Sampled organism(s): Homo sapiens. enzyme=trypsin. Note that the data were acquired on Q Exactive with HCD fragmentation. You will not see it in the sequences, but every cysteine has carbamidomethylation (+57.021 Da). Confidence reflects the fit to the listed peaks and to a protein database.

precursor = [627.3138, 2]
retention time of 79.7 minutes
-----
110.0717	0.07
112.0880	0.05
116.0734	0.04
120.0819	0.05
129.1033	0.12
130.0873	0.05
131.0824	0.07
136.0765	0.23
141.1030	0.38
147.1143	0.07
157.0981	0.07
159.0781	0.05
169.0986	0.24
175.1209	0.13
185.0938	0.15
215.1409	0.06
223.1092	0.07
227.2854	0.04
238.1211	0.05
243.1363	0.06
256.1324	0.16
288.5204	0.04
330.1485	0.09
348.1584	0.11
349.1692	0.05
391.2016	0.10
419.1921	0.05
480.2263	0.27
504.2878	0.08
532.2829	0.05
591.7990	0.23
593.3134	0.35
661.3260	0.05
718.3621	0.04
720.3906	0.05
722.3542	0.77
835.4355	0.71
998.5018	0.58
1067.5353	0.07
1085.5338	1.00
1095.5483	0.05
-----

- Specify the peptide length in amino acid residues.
  Peptide length = 11 residues.

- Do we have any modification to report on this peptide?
  No modification to report.

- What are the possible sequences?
  APSYLEISSMR, 99%

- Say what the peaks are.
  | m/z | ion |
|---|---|
| 112.0880 | imm R-NH3 |
| 136.0765 | imm Y |
| 141.1030 | a2 |
| 157.0981 | int PS-CO |
| 169.0986 | b2 |
| 175.1209 | y1 |
| 185.0938 | int PS |
| 215.1409 | int LE-CO |
| 238.1211 | b3-H2O |
| 243.1363 | int LE |
| 256.1324 | b3 |
| 330.1485 | int PSY-H2O |
| 348.1584 | int PSY |
| 391.2016 | a4 |
| 419.1921 | b4 |
| 480.2263 | y4 |
| 504.2878 | a5 |
| 532.2829 | b5 |
| 591.7990 | y10²⁺ |
| 593.3134 | y5 |
| 661.3260 | b6 |
| 722.3542 | y6 |
| 835.4355 | y7 |
| 998.5018 | y8 |
| 1067.5353 | y9-H2O |
| 1085.5338 | y9 |

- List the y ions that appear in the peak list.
  y1, y4, y5, y6, y7, y8, y9 and y10.

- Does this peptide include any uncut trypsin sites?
  None present.

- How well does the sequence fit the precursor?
  Calculated m/z: 627.3134; error: +0.7 ppm.

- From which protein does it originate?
  General transcription factor II-I (GTF2I, P78347), residues 917 to 927.